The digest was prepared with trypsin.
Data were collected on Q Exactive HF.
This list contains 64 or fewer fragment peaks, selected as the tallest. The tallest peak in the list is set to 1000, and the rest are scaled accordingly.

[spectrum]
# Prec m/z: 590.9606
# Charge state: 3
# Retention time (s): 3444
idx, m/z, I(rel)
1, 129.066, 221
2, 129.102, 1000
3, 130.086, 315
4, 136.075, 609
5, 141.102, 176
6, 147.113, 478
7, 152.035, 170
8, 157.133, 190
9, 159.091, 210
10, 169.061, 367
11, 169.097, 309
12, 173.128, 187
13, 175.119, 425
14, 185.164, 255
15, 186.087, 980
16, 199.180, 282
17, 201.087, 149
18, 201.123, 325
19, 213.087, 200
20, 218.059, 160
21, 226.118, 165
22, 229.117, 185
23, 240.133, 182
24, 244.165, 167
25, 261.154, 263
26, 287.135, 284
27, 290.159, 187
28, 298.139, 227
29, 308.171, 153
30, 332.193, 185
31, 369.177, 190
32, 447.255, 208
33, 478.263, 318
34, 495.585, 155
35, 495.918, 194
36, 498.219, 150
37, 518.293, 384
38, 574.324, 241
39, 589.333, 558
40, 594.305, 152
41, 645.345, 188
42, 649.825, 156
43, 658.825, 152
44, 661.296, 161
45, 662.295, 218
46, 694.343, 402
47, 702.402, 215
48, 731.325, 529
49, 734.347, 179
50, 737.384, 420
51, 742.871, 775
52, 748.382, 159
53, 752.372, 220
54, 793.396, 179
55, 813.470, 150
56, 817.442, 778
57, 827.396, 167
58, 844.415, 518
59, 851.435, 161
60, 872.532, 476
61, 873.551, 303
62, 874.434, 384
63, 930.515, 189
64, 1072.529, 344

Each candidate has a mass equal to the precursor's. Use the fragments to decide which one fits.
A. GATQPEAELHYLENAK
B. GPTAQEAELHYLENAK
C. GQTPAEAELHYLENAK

C: GQTPAEAELHYLENAK. Matched b and y ions stand at 8 for A, 7 for B and 12 for C.

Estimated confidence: confident, 99%
Peaks accounted for:
129.102  y1-H2O
130.086  y1-NH3
136.075  imm. Y
147.113  y1
169.061  b2-NH3
186.087  b2
201.123  y2-NH3
287.135  b3
298.139  internal PAE
332.193  y3
369.177  internal PAEA
495.585  y13^3
495.918  y13^3 iso1
498.219  internal PAEAE
574.324  y5
594.305  y10^2
649.825  y11-H2O^2
658.825  y11^2
694.343  y12^2
737.384  y6
742.871  y13^2
793.396  y14^2
874.434  y7